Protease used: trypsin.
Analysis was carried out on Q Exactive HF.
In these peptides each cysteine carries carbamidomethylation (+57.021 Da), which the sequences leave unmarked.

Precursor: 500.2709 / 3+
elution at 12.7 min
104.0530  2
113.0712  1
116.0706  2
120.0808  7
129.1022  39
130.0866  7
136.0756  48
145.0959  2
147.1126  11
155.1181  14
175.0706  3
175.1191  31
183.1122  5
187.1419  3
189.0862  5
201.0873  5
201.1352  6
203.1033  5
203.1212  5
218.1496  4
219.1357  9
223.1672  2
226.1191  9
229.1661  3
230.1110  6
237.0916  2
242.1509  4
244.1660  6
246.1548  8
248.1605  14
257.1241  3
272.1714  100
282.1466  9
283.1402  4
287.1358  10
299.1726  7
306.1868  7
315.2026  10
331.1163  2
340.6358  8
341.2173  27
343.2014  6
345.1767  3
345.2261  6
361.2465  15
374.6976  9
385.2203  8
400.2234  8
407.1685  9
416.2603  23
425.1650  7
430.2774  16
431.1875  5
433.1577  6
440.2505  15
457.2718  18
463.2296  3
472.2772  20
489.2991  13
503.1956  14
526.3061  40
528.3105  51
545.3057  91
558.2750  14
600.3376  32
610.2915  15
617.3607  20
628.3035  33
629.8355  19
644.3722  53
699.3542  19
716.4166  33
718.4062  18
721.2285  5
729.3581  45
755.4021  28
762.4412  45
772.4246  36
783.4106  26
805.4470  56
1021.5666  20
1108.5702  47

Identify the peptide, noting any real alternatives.
- GKEAGAGGVQVEAVAR (almost certain, 99%)

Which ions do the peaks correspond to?
175.12: y1
242.15: internal-AVA
246.15: y2
257.12: internal-AGAG
345.23: y3
416.26: y4
545.31: y5
610.29: b8-H2O
628.30: b8
644.37: y6
755.40: y7-NH3
772.42: y7